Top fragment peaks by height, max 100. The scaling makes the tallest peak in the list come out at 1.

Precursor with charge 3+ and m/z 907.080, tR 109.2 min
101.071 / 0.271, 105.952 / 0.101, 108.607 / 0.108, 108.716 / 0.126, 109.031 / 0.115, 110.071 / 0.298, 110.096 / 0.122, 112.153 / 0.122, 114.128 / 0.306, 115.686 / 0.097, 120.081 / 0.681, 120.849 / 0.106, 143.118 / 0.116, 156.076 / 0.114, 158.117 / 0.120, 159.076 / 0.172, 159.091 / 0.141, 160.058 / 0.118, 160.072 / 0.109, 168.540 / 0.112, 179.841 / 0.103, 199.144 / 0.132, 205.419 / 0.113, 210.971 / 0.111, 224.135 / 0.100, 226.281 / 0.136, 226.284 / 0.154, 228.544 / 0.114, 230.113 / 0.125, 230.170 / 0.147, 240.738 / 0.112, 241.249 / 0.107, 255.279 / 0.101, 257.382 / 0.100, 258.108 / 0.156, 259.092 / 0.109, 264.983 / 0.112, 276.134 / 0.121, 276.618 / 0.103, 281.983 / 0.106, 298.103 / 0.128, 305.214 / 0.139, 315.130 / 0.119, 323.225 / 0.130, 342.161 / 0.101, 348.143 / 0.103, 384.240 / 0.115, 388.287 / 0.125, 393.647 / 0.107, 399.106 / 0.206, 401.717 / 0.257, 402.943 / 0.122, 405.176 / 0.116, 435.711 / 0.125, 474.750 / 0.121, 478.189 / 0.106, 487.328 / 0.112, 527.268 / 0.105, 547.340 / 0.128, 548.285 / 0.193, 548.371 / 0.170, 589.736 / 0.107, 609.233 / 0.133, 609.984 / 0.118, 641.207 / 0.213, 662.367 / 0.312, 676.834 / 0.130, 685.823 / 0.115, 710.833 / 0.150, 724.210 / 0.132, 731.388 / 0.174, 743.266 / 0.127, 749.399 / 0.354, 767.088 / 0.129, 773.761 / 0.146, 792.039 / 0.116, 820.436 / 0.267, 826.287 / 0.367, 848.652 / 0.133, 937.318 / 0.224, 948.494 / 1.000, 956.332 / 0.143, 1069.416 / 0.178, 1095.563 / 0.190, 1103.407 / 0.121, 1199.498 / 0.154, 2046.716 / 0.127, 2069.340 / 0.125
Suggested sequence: [TMTpro]-ELDSAQFQEGLELEGQNQY[Phospho]H 0.99
Formula: C108[13C]7H173N28[15N]2O44P; Monoisotopic mass: 2718.2135 Da; Backbone bonds with an ion: 10 of 19; Protein match: Osmosensitive cation channel TMEM63C (TMEM63C, Q9P1W3); Protein's organism: Homo sapiens
Ion assignments: 948.494 = b6, 120.081 = Imm-F, 826.287 = y6, 749.399 = b4, 662.367 = b3, 110.071 = Imm-H, 101.071 = Imm-Q, 820.436 = b5, 937.318 = y7-H2O, 641.207 = y4, 399.106 = y2, 1095.563 = b7, 731.388 = b4-H2O, 305.214 = cleaved tag, 547.340 = b2, 315.130 = int. QEG, 405.176 = int. FQE, 156.076 = y1

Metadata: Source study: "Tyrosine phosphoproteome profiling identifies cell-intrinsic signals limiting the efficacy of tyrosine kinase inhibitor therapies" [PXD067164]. The biological material was derived from Homo sapiens. Urea lysis, reduction/alkylation, trypsin digestion, C18 desalting, TMTpro labelling and pooling, anti-phosphotyrosine (4G10, PT-66) immunoprecipitation plus Fe-NTA enrichment; 140-min C18 nanoLC gradient, DDA on Orbitrap Exploris 480. Conditions of this sample: material: cultured cancer cells; medium: RPMI-1640 with 10% FBS; extract: phosphotyrosine peptide immunoprecipitation then Fe-NTA enrichment. Enzyme: trypsin. Which instrument and fragmentation? Orbitrap Exploris 480 and HCD.